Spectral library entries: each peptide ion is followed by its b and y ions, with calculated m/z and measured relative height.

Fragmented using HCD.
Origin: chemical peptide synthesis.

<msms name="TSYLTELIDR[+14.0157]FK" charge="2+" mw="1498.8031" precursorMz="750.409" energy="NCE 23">
<MZ>147.113 294.181 352.150 464.298 465.234 518.295 574.837 579.325 603.822 656.369 692.409 805.493 808.409 934.536 1035.583 1148.667 1206.636 1353.705</MZ>
<RelativeIntensity>7 13 54 82 16 11 31 17 30 84 47 53 17 51 100 18 16 34</RelativeIntensity>
<ion>"y1" "y2" "b3" "y3" "b4" "y8^2+" "y9^2+" "y4" "b10^2+" "y10^2+" "y5" "y6" "b7" "y7" "y8" "y9" "b10" "b11"</ion>
</msms>

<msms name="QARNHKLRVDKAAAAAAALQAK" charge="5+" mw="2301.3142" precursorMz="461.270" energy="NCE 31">
<MZ>147.113 200.103 218.150 230.150 265.668 301.187 304.157 336.706 346.208 356.204 406.899 424.746 443.261 449.597 459.293 470.247 473.276 485.619 496.955 502.797 520.634 523.314 530.330 544.313 552.331 567.992 591.671 601.367 607.306 609.844 672.404 673.892 709.410 743.441 744.929 780.448 815.966 851.485</MZ>
<RelativeIntensity>32 7 31 6 7 5 2 2 32 2 4 2 5 4 78 5 12 3 37 4 54 8 100 52 3 23 6 53 3 24 13 6 14 2 23 15 7 4</RelativeIntensity>
<ion>"y1" "b2" "y2" "y4^2+" "y5^2+" "y6^2+" "b5^2+" "y7^2+" "y3" "b3" "b10^3+" "b7^2+" "y10^2+" "b11^3+" "y4" "b4" "b12^3+" "y15^3+" "b13^3+" "b8^2+" "b14^3+" "y16^3+" "y5" "b15^3+" "b9^2+" "b16^3+" "b17^3+" "y6" "b5" "b10^2+" "y7" "b11^2+" "b12^2+" "y8" "b13^2+" "b14^2+" "b15^2+" "b16^2+"</ion>
</msms>

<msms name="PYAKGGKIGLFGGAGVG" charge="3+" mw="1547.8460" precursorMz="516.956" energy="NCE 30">
<MZ>175.108 232.129 261.123 332.160 460.255 493.295 516.795 566.829 574.298 595.340 623.851 659.369 687.880 702.393 737.414 815.477 872.499 985.583</MZ>
<RelativeIntensity>11 1 17 11 5 2 5 3 2 4 10 14 100 2 3 1 3 2</RelativeIntensity>
<ion>"y2" "y3" "b2" "b3" "b4" "b10^2+" "y12^2+" "b11^2+" "b6" "b12^2+" "b13^2+" "b14^2+" "b15^2+" "b7" "b16^2+" "b8" "b9" "b10"</ion>
</msms>

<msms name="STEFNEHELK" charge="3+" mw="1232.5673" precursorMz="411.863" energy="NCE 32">
<MZ>147.113 189.087 260.197 263.653 328.174 385.196 389.239 458.730 523.251 526.298 655.341 769.384 916.452 1045.495</MZ>
<RelativeIntensity>100 58 69 10 4 27 33 48 8 73 42 65 38 4</RelativeIntensity>
<ion>"y1" "b2" "y2" "y4^2+" "y5^2+" "y6^2+" "y3" "y7^2+" "y8^2+" "y4" "y5" "y6" "y7" "y8"</ion>
</msms>

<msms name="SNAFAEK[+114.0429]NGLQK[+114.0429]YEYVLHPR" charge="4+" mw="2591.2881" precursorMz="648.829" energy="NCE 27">
<MZ>175.119 202.082 261.661 272.172 273.119 311.195 392.727 409.231 420.188 457.248 491.225 522.315 538.780 539.623 577.637 621.383 658.350 659.849 701.364 723.878 725.043 774.066 780.420 784.446 797.745 808.931 865.952 913.489 987.021 1051.542 1076.552 1087.061</MZ>
<RelativeIntensity>8 93 7 41 66 5 7 31 7 6 5 37 7 8 5 15 37 21 30 24 100 95 9 27 86 18 23 25 15 9 20 8</RelativeIntensity>
<ion>"y1" "b2" "y4^2+" "y2" "b3" "y5^2+" "y6^2+" "y3" "b4" "y7^2+" "b5" "y4" "y8^2+" "y12^3+" "y13^3+" "y5" "y14^3+" "y9^2+" "y15^3+" "y10^2+" "y16^3+" "y17^3+" "y11^2+" "y6" "y18^3+" "y12^2+" "y13^2+" "y7" "y14^2+" "y15^2+" "y8" "y16^2+"</ion>
</msms>

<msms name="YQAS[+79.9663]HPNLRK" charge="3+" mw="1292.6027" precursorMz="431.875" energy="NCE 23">
<MZ>147.113 292.129 314.200 334.115 363.166 382.730 416.298 466.229 501.748 530.341 565.777 574.256 627.394 667.224 764.453</MZ>
<RelativeIntensity>2 99 100 9 5 18 4 20 84 6 40 1 35 7 1</RelativeIntensity>
<ion>"y1" "b2" "y5^2+" "b5^2+" "b3" "y6^2+" "y3" "y7^2+" "y8^2+" "y4" "y9^2+" "b9^2+" "y5" "b5" "y6"</ion>
</msms>

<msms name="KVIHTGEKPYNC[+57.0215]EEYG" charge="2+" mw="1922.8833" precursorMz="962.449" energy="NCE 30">
<MZ>228.171 239.103 341.255 478.314 579.361 634.343 636.383 657.218 673.272 714.359 765.425 771.261 778.880 792.325 843.401 848.867 893.520 898.401 924.933 1031.377 1153.636 1159.472 1267.679 1345.536 1446.584</MZ>
<RelativeIntensity>4 6 17 28 13 4 4 3 4 10 18 3 33 13 100 14 36 5 55 26 9 5 6 12 7</RelativeIntensity>
<ion>"b2" "y2" "b3" "b4" "b5" "b11^2+" "b6" "y5" "y11^2+" "b12^2+" "b7" "y6" "b13^2+" "y13^2+" "b14^2+" "y14^2+" "b8" "y15^2+" "b15^2+" "y8" "b10" "y9" "b11" "y11" "y12"</ion>
</msms>

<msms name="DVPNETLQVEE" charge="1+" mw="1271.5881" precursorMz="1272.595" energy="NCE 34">
<MZ>148.060 215.103 277.103 312.155 376.171 426.198 504.230 656.289 718.362 769.373 897.431 961.447 996.500 1058.500</MZ>
<RelativeIntensity>17 13 30 22 35 13 48 57 4 61 100 9 35 52</RelativeIntensity>
<ion>"y1" "b2" "y2" "b3" "y3" "b4" "y4" "b6" "y6" "b7" "b8" "y8" "b9" "y9"</ion>
</msms>